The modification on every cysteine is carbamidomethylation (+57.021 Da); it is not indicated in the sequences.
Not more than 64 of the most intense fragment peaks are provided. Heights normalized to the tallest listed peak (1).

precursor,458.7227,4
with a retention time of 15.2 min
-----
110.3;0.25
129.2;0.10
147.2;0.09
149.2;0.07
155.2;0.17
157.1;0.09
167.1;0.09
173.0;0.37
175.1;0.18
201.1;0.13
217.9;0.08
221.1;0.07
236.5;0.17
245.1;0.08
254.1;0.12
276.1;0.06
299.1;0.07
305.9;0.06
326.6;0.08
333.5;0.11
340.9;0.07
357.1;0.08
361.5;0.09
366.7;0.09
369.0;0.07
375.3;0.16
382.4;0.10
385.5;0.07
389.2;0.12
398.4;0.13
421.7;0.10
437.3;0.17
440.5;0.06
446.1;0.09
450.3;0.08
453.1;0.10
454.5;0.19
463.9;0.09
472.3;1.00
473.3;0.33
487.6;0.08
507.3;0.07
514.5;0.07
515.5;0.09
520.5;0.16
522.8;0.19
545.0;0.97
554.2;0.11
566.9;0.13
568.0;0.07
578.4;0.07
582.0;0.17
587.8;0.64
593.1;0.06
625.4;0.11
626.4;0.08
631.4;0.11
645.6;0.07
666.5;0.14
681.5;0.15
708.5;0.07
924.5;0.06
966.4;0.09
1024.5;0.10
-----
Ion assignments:
157.1 → y1-H2O
173.0 → a2
175.1 → y1
201.1 → b2
375.3 → y3
398.4 → y7 2+
472.3 → y4
473.3 → y4 isotope
520.5 → y9 2+
545.0 → y15 3+
587.8 → y16 3+
625.4 → b6
666.5 → y6
681.5 → y13 2+
924.5 → y8
Candidate peptides: {"AENRPGPADEEGHPTVR": "99%"}
Modifications: none
Elemental formula: C75H118N26O28
Matched intensity: 49%
Backbone bonds with an ion: 11 of 16
Observed mass: 1830.862 Da
Order not fixed by the main ion series: N3-R4, P5-G6, P7-A8, G12-H13, T15-V16

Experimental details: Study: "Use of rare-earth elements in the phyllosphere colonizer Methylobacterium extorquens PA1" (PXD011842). Taxonomy: Methylorubrum extorquens PA1. Conditions of this sample: strain: PA1; material: bacterial cells; setting: in planta (Arabidopsis thaliana phyllosphere). Proteins were cut into peptides with trypsin. The spectra come from Orbitrap Fusion, and fragmentation was by HCD. Fragment masses are of low resolution, good to about 0.5 m/z.